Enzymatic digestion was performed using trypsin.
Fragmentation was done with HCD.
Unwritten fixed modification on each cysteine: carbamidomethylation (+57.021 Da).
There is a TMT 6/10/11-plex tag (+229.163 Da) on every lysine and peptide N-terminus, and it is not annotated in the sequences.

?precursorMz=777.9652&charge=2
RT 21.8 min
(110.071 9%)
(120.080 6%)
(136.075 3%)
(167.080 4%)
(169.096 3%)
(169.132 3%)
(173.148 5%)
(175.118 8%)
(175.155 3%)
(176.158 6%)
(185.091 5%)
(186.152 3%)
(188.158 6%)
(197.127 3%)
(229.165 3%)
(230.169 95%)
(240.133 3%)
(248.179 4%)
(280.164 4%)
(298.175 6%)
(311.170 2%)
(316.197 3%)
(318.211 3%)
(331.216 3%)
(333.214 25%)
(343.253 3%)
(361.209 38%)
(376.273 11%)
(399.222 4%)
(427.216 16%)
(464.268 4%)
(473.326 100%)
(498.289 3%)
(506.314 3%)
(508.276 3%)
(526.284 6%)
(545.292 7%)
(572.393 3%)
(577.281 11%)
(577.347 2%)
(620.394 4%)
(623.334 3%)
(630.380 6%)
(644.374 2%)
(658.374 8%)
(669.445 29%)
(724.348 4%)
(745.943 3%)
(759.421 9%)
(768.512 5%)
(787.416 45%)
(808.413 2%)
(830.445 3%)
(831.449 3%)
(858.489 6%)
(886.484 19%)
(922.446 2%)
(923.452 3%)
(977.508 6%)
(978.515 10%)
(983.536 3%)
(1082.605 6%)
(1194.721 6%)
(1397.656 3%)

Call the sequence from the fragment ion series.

Neutral mass 1553.916 Da (precursor m/z 777.9652, 2+).

y ladder, starting at 19.018 for water plus a proton, read from the C-terminus:
y1 376.273: +357.255 = K(+229.16)
y2 473.326: +97.053 = P
y3 572.393: +99.067 = V
y4 669.445: +97.052 = P
y5 768.512: +99.067 = V
y? 1194.721: +426.209 = a gap (residues unknown)
Remaining mass between the last y ion and MH+: 360.20 = M with the terminal +229.16

b series, reading in from the N-terminus, initial value a proton (1.007):
b1 361.209: +360.202 = M with the terminal +229.16
b3 545.292: +184.083 = maybe P + S; order not shown
b4 658.374: +113.082 = L/I
b5 787.416: +129.042 = E
b6 886.484: +99.068 = V
b7 983.536: +97.052 = P
b8 1082.605: +99.069 = V
Difference between MH+ less water and the last b ion: 454.31 = maybe K(+229.16) + P; order not shown

These singly charged ions give only part of the sequence: M<184.083>LEVPVPK. Leu and Ile weigh the same, so both are written L.

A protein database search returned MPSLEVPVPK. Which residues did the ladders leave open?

184.083: PS, 184.085 by calculation
The whole peptide comes to 1553.926 Da, against 1553.916 measured.

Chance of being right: 99%
Assignments:
- 167.080: int PS-H2O
- 169.132: int VP-CO
- 185.091: int PS
- 197.127: int VP
- 230.169: intact tag
- 280.164: int PSL-H2O
- 298.175: int PSL
- 333.214: a1
- 361.209: b1
- 376.273: y1
- 427.216: int PSLE
- 473.326: y2
- 526.284: int PSLEV
- 545.292: b3
- 572.393: y3
- 623.334: int PSLEVP
- 630.380: a4
- 658.374: b4
- 669.445: y4
- 759.421: a5
- 768.512: y5
- 787.416: b5
- 858.489: a6
- 886.484: b6
- 983.536: b7
- 1082.605: b8
- 1194.721: y9